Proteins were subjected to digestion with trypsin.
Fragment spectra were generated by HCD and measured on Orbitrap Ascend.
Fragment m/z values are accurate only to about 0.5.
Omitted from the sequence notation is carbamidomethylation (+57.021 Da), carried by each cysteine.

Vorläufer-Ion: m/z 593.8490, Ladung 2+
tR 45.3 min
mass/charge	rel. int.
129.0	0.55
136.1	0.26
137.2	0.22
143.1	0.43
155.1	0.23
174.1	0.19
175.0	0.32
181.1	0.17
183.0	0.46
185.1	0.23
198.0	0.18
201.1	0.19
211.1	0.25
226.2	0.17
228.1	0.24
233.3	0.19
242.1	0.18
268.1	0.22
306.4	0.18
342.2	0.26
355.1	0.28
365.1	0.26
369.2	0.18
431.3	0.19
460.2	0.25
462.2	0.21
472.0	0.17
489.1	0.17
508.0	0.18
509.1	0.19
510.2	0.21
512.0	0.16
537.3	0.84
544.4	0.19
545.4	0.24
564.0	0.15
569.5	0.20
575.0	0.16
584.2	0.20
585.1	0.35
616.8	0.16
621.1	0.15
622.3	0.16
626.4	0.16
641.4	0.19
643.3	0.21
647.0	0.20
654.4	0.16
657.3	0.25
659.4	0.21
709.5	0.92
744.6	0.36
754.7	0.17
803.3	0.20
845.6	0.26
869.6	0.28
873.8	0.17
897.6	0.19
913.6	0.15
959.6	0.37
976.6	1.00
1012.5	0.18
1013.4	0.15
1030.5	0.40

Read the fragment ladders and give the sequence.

Charge 2+ and m/z 593.8490 put the neutral mass of the precursor at 1185.683 Da.

With water plus a proton (19.018) as the starting point, the y ladder from the C-terminus reads:
y? 155.1: +136.1 = a gap, left open
y? 268.1: +113.0 = L/I
y? 431.3: +163.2 = Y
y? 544.4: +113.1 = L/I
y? 744.6: +200.2 = perhaps A + E, or L/I + S, or T + V (order unknown)
y? 845.6: +101.0 = T
y? 959.6: +114.0 = N
Subtracting the last y ion from MH+: 227.1 = perhaps A + R, or K/Q + V, or L/I + N (order unknown)

b series from the N-terminal end, starting value H+ (1.007):
b2 228.1: +227.1 = perhaps A + R, or K/Q + V, or L/I + N (order unknown)
b3 342.2: +114.1 = N
b? 643.3: +301.1 = perhaps D + W (order unknown)

From these steps alone: (227.1 Da)NT(200.2 Da)LYL(136.1 Da). Each L may be isoleucine.

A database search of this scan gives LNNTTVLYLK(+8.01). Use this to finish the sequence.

LN weighs 227.127, for the gap of 227.1.
TV weighs 200.116, for the gap of 200.2.
K(+8.01) weighs 136.109, for the gap of 136.1.
Peptide mass: 1185.685 Da (calculated).

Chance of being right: 0.99
Ions assigned: 155.1 = y1; 268.1 = y2; 431.3 = y3; 544.4 = y4; 744.6 = y6; 845.6 = y7; 959.6 = y8; 537.3 = y9++; 228.1 = b2; 342.2 = b3; 643.3 = b6; 211.1 = b2-NH3; 626.4 = y5-NH3 or b6-NH3; 585.1 = precursor-H2O++; 136.1 = imm Y